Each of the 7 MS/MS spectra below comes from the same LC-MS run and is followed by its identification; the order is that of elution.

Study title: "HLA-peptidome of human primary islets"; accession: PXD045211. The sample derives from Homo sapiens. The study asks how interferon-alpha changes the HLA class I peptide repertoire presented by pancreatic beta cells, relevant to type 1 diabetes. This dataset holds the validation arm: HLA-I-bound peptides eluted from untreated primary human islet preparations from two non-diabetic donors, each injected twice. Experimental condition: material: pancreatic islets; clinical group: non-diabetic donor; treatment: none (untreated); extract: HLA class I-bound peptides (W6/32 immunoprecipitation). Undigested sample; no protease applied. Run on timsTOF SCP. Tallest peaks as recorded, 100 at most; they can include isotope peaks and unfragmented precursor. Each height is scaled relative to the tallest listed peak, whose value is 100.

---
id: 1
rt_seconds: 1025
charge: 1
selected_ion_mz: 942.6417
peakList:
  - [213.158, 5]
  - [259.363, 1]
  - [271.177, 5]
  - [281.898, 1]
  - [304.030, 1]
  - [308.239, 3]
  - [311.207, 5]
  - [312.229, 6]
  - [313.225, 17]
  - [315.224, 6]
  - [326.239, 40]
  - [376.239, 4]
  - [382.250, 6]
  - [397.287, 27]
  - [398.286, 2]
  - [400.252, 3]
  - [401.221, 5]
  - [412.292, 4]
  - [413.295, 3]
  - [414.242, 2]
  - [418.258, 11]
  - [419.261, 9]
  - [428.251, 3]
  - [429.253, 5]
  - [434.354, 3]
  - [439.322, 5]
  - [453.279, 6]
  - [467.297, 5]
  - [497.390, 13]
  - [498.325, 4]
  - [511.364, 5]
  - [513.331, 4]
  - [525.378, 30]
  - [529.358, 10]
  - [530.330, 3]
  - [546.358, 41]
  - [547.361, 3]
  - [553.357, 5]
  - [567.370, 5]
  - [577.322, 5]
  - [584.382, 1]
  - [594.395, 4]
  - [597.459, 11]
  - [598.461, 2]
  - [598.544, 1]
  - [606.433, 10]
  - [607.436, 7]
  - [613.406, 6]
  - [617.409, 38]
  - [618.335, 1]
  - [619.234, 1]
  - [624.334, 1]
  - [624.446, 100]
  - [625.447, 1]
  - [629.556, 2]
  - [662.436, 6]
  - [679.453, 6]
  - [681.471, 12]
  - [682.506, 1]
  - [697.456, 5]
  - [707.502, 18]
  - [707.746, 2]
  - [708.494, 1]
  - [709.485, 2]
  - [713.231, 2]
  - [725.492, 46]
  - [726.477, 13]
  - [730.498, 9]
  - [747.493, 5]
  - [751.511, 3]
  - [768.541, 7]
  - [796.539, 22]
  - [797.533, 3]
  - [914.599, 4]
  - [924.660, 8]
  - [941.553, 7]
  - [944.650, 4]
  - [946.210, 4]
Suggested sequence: VIIAKVTAK [confident, 99%]
Share of listed intensity explained: 67%
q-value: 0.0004
Protein match: MICOS complex subunit MIC27 (APOOL, Q6UXV4)
Peak identities: 213.158 [b2], 313.225 [internal IAK], 326.239 [b3], 397.287 [b4], 398.286 [b4 13C], 400.252 [y4-H2O], 412.292 [internal IAKV], 418.258 [y4], 497.390 [a5], 525.378 [b5], 546.358 [y5], 547.361 [y5 13C], 606.433 [b6-H2O], 607.436 [b6-H2O 13C], 617.409 [y6], 624.446 [b6], 625.447 [b6 13C], 707.502 [b7-H2O], 708.494 [b7-NH3], 725.492 [b7], 730.498 [y7], 768.541 [a8], 796.539 [b8], 797.533 [b8 13C], 924.660 [precursor-H2O]

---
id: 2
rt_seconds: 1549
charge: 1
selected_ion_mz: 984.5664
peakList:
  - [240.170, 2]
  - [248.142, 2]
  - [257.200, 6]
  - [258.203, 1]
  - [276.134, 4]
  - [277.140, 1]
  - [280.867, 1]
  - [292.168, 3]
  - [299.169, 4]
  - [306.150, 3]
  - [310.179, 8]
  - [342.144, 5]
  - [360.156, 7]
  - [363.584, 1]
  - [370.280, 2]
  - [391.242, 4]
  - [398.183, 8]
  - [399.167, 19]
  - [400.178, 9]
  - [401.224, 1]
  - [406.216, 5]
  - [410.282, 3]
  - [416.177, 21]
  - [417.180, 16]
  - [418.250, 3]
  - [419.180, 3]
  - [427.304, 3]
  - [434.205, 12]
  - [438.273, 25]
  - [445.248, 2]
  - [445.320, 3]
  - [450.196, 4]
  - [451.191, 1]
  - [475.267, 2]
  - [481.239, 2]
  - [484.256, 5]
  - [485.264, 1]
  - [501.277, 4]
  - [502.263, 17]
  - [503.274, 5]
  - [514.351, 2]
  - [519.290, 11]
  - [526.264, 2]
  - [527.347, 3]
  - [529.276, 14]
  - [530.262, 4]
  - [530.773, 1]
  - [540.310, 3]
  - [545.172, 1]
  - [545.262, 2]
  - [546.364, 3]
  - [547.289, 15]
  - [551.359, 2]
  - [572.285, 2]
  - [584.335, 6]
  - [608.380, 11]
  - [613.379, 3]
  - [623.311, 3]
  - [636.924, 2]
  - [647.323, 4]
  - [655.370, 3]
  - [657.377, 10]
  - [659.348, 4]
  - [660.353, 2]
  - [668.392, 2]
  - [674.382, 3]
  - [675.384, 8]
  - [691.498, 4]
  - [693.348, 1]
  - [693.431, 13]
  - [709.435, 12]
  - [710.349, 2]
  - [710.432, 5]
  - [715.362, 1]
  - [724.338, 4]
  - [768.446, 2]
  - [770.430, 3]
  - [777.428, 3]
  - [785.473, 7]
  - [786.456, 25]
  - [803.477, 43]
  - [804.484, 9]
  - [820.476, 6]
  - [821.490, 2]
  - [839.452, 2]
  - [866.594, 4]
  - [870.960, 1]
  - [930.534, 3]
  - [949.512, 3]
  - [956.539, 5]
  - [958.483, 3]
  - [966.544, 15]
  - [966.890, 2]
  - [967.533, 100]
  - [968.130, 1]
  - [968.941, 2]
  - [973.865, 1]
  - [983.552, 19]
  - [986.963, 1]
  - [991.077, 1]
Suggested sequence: QFTGIKKY [confident, 99%]
Share of listed intensity explained: 55%
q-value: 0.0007
Protein match: ATP synthase F(0) complex subunit k, mitochondrial (ATP5MK, Q96IX5)
Peak identities: 248.142 [a2], 257.200 [internal KK], 258.203 [internal KK 13C], 276.134 [b2], 277.140 [b2 13C], 292.168 [y2-H2O], 306.150 [internal FTG], 310.179 [y2], 370.280 [internal IKK], 406.216 [a4], 427.304 [internal GIKK], 434.205 [b4], 438.273 [y3], 519.290 [a5], 529.276 [b5-H2O], 530.262 [b5-NH3], 547.289 [b5], 551.359 [y4], 608.380 [y5], 657.377 [b6-H2O], 675.384 [b6], 709.435 [y6], 710.432 [y6 13C], 785.473 [b7-H2O], 786.456 [b7-NH3], 803.477 [b7], 804.484 [b7 13C], 966.544 [precursor-H2O], 967.533 [precursor-NH3]

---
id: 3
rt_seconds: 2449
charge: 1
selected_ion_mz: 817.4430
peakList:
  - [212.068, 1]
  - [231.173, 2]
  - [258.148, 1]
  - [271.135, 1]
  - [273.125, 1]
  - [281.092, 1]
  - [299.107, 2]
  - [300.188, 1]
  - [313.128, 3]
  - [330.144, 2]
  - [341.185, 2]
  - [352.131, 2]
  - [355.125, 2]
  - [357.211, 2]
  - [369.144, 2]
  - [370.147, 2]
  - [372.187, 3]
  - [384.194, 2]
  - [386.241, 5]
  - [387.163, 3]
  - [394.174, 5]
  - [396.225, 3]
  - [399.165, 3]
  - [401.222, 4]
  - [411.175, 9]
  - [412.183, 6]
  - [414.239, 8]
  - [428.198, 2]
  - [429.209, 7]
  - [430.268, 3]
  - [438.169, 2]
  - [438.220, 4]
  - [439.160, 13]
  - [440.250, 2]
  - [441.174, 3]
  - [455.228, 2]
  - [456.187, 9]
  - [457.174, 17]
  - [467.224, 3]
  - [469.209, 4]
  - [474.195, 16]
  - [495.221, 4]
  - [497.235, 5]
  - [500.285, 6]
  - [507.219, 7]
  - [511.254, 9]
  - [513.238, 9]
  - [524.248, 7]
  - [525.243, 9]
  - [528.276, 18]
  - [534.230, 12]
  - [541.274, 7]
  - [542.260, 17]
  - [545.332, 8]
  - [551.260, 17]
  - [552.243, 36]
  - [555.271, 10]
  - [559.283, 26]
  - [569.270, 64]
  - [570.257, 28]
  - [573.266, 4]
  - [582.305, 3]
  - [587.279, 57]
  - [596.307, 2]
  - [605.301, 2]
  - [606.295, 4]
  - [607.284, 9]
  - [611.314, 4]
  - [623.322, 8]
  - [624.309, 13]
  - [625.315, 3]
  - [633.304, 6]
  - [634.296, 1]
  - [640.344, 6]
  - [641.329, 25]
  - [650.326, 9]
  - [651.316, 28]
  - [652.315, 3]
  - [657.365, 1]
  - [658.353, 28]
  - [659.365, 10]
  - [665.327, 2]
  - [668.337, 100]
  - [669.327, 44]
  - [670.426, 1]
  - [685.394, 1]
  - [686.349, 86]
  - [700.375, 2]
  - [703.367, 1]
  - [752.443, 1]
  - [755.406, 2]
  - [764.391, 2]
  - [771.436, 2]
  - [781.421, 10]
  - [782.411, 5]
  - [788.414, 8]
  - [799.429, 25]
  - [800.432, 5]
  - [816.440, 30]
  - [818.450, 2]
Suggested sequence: GTNGGSLVL [confident, 99%]
Share of listed intensity explained: 52%
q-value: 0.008
Protein match: Beta-secretase 2 (BACE2, Q9Y5Z0)
Peak identities: 231.173 [y2], 258.148 [internal GSL], 273.125 [b3], 300.188 [internal SLV], 330.144 [b4], 357.211 [internal GSLV], 387.163 [b5], 456.187 [b6-H2O], 457.174 [b6-NH3], 474.195 [b6], 545.332 [y6], 559.283 [a7], 569.270 [b7-H2O], 570.257 [b7-NH3], 587.279 [b7], 658.353 [a8], 659.365 [y7], 668.337 [b8-H2O], 669.327 [b8-NH3], 686.349 [b8], 799.429 [precursor-H2O], 800.432 [precursor-H2O 13C]

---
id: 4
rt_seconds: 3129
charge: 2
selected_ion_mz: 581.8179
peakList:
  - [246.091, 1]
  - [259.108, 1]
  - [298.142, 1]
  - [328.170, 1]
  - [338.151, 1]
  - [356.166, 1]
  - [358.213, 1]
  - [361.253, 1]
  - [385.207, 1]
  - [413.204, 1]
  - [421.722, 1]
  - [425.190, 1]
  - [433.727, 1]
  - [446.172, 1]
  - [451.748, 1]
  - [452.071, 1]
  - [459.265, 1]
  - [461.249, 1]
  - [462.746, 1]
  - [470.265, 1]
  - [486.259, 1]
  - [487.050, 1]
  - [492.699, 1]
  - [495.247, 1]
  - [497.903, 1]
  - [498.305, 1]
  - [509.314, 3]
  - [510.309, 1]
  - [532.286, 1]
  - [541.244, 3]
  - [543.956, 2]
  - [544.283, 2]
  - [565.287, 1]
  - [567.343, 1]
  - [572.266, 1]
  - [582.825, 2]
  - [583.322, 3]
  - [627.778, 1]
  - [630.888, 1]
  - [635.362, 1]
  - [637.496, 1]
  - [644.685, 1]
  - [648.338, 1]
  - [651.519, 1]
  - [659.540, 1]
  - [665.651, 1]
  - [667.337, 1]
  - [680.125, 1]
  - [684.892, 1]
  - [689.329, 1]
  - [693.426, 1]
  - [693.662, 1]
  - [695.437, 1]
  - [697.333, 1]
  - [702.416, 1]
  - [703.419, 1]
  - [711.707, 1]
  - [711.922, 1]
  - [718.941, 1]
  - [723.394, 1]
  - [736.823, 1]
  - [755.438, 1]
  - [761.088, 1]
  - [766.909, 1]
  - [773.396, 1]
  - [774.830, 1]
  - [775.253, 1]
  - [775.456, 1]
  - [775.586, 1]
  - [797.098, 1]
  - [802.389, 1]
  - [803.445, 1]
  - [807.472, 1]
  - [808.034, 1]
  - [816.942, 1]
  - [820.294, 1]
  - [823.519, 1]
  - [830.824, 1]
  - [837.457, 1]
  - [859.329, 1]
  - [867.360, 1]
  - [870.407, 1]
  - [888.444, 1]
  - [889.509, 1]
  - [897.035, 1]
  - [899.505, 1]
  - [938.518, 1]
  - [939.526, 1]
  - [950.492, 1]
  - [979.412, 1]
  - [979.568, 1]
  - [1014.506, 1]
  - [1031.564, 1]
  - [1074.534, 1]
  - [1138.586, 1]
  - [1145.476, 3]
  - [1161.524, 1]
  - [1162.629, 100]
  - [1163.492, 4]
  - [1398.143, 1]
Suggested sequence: [-17.0265]-QLMNAIFSKK [probable, 90%]
Share of listed intensity explained: 66%
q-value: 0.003
Protein match: Dolichyl-diphosphooligosaccharide--protein glycosyltransferase subunit 2 (RPN2, P04844)
Peak identities: 328.170 [a3], 338.151 [b3-H2O], 356.166 [b3], 461.249 [y8-NH3++], 509.314 [y4], 510.309 [y4 13C], 541.244 [b5], 693.426 [y6], 807.472 [y7], 870.407 [b8-H2O], 888.444 [b8], 938.518 [y8], 939.526 [y8 13C], 1162.629 [precursor]

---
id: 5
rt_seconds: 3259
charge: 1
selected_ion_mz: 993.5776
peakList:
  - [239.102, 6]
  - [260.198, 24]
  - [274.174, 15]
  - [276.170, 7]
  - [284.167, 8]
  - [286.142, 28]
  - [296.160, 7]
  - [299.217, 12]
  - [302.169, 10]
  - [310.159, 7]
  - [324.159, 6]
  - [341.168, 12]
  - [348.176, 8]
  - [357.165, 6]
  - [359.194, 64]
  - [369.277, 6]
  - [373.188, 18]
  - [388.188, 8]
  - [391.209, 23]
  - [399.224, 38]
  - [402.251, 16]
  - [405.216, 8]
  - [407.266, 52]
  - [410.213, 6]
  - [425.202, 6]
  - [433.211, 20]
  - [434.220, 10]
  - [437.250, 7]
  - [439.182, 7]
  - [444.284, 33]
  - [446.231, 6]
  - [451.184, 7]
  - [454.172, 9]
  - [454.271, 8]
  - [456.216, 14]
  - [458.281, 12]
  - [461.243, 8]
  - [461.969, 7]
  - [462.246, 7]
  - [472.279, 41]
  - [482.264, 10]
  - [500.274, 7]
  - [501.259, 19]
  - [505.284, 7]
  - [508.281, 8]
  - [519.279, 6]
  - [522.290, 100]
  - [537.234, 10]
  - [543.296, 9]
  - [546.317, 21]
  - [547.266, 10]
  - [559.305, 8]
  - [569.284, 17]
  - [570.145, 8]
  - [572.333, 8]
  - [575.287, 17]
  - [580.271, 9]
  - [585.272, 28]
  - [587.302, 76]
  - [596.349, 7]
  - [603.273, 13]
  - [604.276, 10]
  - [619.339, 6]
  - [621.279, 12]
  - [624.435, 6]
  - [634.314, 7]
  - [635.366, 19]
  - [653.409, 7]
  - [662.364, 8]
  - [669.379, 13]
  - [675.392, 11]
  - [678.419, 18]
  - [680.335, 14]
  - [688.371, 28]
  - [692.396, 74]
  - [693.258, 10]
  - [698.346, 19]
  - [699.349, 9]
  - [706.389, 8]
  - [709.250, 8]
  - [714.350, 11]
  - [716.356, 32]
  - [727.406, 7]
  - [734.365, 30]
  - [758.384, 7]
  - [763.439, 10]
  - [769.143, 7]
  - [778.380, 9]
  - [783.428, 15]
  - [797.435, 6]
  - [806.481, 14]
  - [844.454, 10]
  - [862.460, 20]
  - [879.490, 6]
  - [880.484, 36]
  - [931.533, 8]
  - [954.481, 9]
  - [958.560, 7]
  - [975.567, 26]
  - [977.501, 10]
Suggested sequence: STIGIDFKI [confident, 99%]
Share of listed intensity explained: 49%
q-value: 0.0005
Peak identities: 260.198 [y2], 274.174 [a3], 276.170 [internal FK], 286.142 [internal GID], 302.169 [b3], 359.194 [b4], 399.224 [internal IGID], 407.266 [y3], 433.211 [internal GIDF], 434.220 [internal GIDF 13C], 444.284 [a5], 454.271 [b5-H2O], 472.279 [b5], 522.290 [y4], 559.305 [a6], 569.284 [b6-H2O], 587.302 [b6], 635.366 [y5], 675.392 [y6-NH3], 692.396 [y6], 716.356 [b7-H2O], 734.365 [b7], 844.454 [b8-H2O], 862.460 [b8], 975.567 [precursor-H2O]

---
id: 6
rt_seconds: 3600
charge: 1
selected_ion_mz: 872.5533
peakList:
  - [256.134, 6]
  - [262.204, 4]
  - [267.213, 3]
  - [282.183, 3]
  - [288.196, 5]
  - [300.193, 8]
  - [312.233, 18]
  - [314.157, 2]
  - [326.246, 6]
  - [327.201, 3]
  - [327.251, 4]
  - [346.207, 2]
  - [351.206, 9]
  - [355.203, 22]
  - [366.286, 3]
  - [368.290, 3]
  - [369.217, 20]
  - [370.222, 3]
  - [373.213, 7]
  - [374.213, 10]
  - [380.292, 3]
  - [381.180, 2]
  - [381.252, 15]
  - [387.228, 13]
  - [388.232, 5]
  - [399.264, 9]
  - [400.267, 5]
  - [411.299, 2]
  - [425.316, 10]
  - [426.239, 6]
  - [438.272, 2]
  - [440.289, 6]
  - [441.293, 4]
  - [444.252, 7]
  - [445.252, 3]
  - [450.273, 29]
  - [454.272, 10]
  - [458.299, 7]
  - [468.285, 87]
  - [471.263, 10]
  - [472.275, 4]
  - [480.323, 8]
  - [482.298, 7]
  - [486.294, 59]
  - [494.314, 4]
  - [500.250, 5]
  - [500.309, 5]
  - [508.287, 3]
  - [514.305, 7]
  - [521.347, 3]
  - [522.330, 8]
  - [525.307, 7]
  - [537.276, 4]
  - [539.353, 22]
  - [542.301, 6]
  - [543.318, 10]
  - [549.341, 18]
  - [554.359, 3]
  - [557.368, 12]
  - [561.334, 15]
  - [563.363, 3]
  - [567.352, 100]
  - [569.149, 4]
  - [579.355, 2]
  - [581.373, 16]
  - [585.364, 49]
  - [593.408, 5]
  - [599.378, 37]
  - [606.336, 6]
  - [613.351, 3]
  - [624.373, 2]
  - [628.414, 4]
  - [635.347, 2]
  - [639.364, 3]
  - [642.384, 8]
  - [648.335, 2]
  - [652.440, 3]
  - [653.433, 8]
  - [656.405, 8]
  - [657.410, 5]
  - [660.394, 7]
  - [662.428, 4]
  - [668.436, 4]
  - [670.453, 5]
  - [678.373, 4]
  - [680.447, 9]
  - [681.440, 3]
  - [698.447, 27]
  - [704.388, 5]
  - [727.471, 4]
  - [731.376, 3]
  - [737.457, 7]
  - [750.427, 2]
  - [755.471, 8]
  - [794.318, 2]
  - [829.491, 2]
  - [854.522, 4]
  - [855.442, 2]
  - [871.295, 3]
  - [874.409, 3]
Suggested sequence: VLVSSVLGV [confident, 99%]
Share of listed intensity explained: 53%
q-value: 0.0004
Protein match: Single Ig IL-1-related receptor (SIGIRR, Q6IA17)
Peak identities: 282.183 [internal LVS-H2O], 288.196 [y3], 300.193 [internal LVS], 312.233 [b3], 373.213 [internal VSSV], 381.252 [b4-H2O], 387.228 [internal LVSS], 388.232 [internal LVSS 13C], 399.264 [b4], 400.267 [b4 13C], 458.299 [a5], 468.285 [b5-H2O], 486.294 [b5], 543.318 [y6-H2O], 557.368 [a6], 561.334 [y6], 567.352 [b6-H2O], 585.364 [b6], 642.384 [y7-H2O], 660.394 [y7], 670.453 [a7], 680.447 [b7-H2O], 681.440 [b7-H2O 13C], 698.447 [b7], 727.471 [a8], 737.457 [b8-H2O], 755.471 [b8], 854.522 [precursor-H2O]

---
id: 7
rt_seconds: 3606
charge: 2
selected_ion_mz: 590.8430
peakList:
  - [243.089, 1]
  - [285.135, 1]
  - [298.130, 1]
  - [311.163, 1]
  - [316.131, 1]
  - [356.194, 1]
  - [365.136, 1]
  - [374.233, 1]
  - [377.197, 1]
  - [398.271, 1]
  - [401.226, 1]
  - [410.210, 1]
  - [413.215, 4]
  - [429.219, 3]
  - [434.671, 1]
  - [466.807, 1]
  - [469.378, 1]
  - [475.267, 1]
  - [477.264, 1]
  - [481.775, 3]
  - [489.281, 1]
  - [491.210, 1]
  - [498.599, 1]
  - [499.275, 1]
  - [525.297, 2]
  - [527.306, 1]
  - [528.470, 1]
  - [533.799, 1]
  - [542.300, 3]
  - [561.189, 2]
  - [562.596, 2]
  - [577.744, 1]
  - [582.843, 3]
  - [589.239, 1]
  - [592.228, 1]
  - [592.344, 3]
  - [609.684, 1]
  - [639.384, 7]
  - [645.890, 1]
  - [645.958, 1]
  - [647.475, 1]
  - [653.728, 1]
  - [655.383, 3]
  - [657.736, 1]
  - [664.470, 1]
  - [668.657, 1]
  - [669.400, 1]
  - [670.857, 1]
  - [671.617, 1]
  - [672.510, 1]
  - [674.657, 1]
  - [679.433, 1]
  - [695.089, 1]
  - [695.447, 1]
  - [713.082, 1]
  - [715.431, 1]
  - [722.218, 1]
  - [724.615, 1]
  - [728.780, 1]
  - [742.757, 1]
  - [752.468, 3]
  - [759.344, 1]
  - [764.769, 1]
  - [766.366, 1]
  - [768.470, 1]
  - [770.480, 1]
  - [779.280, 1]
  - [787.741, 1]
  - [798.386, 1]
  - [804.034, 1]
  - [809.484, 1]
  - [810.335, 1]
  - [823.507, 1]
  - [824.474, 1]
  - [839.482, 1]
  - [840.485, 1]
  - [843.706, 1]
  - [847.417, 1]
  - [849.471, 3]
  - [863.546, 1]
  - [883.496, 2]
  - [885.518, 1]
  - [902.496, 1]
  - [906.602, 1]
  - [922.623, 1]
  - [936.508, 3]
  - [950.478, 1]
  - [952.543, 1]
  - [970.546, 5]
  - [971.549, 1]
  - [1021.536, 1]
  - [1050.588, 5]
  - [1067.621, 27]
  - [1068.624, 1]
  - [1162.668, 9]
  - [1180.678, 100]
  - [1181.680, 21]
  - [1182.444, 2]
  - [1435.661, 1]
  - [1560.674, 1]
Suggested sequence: IPSMILLGHSL [confident, 99%]
Share of listed intensity explained: 60%
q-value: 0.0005
Protein match: (Lyso)-N-acylphosphatidylethanolamine lipase (ABHD4, Q8TB40)
Peak identities: 316.131 [internal PSM], 356.194 [y3], 401.226 [a4], 413.215 [y4], 429.219 [b4], 481.775 [b9++], 525.297 [b10++], 542.300 [b5], 639.384 [y6], 655.383 [b6], 752.468 [y7], 768.470 [b7], 883.496 [y8], 952.543 [y9-H2O], 970.546 [y9], 971.549 [y9 13C], 1180.678 [precursor], 1181.680 [precursor 13C]